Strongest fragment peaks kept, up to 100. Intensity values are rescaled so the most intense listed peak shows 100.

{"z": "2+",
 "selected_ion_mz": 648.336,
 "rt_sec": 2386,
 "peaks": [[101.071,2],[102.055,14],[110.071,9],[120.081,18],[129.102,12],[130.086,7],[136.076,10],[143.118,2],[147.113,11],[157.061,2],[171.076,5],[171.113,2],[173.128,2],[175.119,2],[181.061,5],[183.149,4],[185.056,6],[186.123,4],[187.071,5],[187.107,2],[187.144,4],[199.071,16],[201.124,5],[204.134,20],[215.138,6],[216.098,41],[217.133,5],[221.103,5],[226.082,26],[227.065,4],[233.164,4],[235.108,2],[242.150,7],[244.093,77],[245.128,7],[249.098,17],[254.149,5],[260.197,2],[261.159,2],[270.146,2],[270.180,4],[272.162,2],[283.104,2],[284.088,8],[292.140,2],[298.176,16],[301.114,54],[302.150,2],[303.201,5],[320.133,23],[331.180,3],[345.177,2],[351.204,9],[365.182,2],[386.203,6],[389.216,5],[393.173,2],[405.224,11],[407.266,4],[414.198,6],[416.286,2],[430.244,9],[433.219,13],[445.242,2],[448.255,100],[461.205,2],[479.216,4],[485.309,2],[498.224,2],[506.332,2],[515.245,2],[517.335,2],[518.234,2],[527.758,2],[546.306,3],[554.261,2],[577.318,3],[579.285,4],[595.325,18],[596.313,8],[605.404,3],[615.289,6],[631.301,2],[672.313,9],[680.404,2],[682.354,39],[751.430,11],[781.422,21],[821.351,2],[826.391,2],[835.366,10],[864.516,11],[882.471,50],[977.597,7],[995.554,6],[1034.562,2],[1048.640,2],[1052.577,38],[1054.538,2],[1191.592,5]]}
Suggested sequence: NEGLTVSFPFGK (almost certain, 99%)
Calculated monoisotopic mass: 1294.6558 Da | Cleavages seen: 10 of 11 | Protein match: Protein RRP5 homolog (PDCD11, Q14690) | Residues: 1243-1254 | Organism: Homo sapiens | Residues whose order the peaks leave open: N1-E2
Peak assignments: {"448.26": "y4", "244.09": "b2", "301.11": "b3", "882.47": "y8", "216.10": "a2", "682.35": "y6", "1052.58": "y10", "226.08": "b2-H2O", "781.42": "y7", "204.13": "y2", "595.33": "y5", "120.08": "F immonium", "102.06": "E immonium", "129.10": "y1-H2O", "147.11": "y1", "430.24": "y4-H2O", "351.20": "y3", "284.09": "b3-NH3", "130.09": "y1-NH3", "245.13": "int. FP", "386.20": "a4", "995.55": "y9", "414.20": "b4", "215.14": "int. LT", "201.12": "int. TV", "254.15": "int. GLT-H2O", "217.13": "int. FP-CO", "187.07": "int. EG", "187.14": "int. LT-CO", "186.12": "y2-H2O", "227.07": "b2-NH3", "302.15": "int. PFG", "173.13": "int. TV-CO", "187.11": "y2-NH3", "272.16": "int. GLT", "143.12": "int. GL-CO", "171.11": "int. GL", "498.22": "b5-NH3", "515.25": "b5", "235.11": "int. SF", "1034.56": "y10-H2O", "283.10": "b3-H2O"}

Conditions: Taxon: Homo sapiens. The sample: run type: fraction series; strain: Hep3B; material: cells; health: hepatocellular carcinoma; method: Q Exactive, data-dependent LC-MS/MS; fraction: fraction 12. The technique used to fragment the peptides was HCD.